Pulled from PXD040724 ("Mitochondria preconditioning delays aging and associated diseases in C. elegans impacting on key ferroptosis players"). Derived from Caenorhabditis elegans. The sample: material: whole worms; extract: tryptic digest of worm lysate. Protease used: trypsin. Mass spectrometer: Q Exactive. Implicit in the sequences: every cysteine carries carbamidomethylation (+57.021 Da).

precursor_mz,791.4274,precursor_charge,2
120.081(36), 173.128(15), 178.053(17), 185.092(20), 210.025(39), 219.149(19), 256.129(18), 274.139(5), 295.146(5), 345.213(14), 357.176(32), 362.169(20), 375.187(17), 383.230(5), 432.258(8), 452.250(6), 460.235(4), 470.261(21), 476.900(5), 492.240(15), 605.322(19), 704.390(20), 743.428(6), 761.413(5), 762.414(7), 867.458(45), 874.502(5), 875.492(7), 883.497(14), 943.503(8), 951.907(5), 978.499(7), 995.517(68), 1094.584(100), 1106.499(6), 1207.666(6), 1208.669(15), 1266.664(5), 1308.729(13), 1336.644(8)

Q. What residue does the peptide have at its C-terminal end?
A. R = arginine.

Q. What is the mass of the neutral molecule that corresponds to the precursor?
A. 1580.840 Da, which is the difference m/z − 1.00728 multiplied by 2.

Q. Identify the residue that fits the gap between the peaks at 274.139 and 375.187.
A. Delta = 101.048; match: threonine (T) (residue mass 101.048).

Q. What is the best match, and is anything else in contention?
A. TTATIVQYVLESTR, 99%

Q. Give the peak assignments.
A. y4 at 492.24, y5 +L at 605.32, y6 +V at 704.39, y7 +Y at 867.46, y8 +Q at 995.52, y9 +V at 1094.58, y10 +I at 1207.67, y11 +T at 1308.73, b3 +TTA at 274.14, b4 +T at 375.19, y8-NH3 at 978.50, b2-H2O at 185.09, b3-H2O at 256.13, b4-H2O at 357.18, b5-H2O at 470.26